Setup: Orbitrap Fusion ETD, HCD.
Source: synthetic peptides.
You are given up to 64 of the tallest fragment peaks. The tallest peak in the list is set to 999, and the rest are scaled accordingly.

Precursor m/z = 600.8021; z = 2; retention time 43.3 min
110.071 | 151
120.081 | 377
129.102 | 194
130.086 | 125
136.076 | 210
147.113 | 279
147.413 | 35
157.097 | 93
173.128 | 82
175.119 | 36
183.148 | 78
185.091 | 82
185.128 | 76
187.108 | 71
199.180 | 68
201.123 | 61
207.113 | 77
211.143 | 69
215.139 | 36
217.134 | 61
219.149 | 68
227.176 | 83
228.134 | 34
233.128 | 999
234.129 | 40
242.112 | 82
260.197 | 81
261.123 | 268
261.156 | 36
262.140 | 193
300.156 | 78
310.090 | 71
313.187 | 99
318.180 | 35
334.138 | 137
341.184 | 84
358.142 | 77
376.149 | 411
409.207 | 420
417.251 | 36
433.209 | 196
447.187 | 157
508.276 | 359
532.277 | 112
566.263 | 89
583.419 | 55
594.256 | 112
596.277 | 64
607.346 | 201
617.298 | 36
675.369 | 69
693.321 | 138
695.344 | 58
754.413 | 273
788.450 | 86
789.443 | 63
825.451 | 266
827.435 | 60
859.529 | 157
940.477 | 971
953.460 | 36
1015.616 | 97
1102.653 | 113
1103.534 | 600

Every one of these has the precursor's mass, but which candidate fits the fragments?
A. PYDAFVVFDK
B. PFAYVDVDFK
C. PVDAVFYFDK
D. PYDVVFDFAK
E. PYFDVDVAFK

A; PYDAFVVFDK.

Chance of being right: 99%
Interpreted peaks: y1 +K at 147.113, y2 +D at 262.140, y3 +F at 409.207, y4 +V at 508.276, y5 +V at 607.346, y6 +F at 754.413, y7 +A at 825.451, y8 +D at 940.477, y9 +Y at 1103.534, b2 +PY at 261.123, b3 +D at 376.149, b4 +A at 447.187, b5 +F at 594.256, b6 +V at 693.321, y1-H2O at 129.102, y1-NH3 at 130.086, b3-H2O at 358.142, a2 at 233.128, a5 at 566.263, internal-AFV at 318.180, internal-DAF at 334.138, internal-AFVV at 417.251, internal-DAFV at 433.209, F immonium at 120.081, Y immonium at 136.076, a2 iso1 at 234.129